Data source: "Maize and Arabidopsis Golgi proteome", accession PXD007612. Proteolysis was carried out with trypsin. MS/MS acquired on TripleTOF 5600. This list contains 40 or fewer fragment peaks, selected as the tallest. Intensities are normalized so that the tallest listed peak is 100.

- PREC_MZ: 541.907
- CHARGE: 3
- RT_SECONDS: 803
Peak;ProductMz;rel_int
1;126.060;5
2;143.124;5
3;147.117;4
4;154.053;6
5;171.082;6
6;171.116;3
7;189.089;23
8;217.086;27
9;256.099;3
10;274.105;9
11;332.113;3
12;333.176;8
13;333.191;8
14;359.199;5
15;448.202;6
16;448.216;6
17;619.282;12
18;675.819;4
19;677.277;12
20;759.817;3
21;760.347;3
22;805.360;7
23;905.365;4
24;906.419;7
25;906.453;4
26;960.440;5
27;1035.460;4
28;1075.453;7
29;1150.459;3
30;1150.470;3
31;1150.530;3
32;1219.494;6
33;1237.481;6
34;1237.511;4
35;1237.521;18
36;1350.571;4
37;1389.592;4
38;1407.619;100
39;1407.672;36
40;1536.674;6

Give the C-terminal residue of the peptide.
K, lysine.

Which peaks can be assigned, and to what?
y13+	1407.619
b2+	217.086
a2+	189.089
y11+	1237.521
y6+	677.277
y11++	619.282
b3+	274.105
y3+	333.176
y7+	805.360
y8+	906.419
y4+	448.202
y14+	1536.674
y11-H2O+	1219.494
internal-ETK	359.199
y9+	1035.460
y13-H2O+	1389.592
y12+	1350.571
y1+	147.117
y12++	675.819
y10+	1150.470
y14-NH3++	760.347
y14-H2O++	759.817
b3-H2O+	256.099
internal-SDE	332.113
internal-GL	171.116

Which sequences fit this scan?
1. SEGLSDETKNDDGEK	confident